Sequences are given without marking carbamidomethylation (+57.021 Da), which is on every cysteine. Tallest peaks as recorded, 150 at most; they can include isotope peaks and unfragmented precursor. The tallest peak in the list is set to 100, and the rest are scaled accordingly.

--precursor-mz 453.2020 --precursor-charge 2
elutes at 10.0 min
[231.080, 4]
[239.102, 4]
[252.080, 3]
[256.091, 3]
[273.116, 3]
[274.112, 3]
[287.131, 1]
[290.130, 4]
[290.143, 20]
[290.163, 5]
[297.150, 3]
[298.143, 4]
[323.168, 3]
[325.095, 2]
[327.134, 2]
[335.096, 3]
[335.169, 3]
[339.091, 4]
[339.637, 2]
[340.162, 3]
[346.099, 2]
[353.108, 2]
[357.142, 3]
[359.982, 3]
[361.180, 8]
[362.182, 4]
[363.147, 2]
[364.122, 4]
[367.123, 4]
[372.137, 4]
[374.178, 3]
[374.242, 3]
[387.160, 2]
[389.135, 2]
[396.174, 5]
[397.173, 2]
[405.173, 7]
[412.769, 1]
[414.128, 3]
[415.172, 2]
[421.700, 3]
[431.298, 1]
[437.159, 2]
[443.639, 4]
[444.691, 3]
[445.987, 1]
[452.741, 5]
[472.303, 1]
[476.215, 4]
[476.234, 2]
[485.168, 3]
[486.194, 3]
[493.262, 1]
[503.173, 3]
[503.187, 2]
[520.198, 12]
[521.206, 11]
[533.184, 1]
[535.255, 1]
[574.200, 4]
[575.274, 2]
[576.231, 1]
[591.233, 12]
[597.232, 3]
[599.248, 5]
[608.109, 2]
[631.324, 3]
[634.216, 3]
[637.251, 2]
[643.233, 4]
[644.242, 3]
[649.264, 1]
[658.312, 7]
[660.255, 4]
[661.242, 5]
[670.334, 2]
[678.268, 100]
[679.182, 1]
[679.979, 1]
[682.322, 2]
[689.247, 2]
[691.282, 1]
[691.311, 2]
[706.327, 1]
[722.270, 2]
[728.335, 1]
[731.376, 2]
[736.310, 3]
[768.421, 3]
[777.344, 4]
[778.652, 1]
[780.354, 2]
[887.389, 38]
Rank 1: QVSADDDR, probability 0.99
Chemical formula: C34H56N12O17
Error: +0.9 ppm
Share of listed intensity explained: 43%
Cleavages seen: 6 of 7
Organism: Caulobacter vibrioides
Order not fixed by the main ion series: D7-R8
Identified fragments: 273.116 y2-NH3 | 290.143 y2 | 297.150 b3-H2O | 298.143 b3-NH3 | 339.637 y6^2 | 387.160 y3-H2O | 405.173 y3 | 444.691 prec-NH3^2 | 503.173 y4-NH3 | 520.198 y4 | 574.200 y5-NH3 | 591.233 y5 | 660.255 y6-H2O | 661.242 y6-NH3 | 678.268 y6 | 777.344 y7

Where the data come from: This sample is of Caulobacter vibrioides NA1000 origin. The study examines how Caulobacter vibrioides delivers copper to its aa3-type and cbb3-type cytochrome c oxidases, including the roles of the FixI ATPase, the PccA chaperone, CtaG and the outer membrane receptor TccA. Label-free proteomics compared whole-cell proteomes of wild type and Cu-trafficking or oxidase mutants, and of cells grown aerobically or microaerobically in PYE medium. The proteins had been digested by trypsin. MS/MS acquired on timsTOF Pro.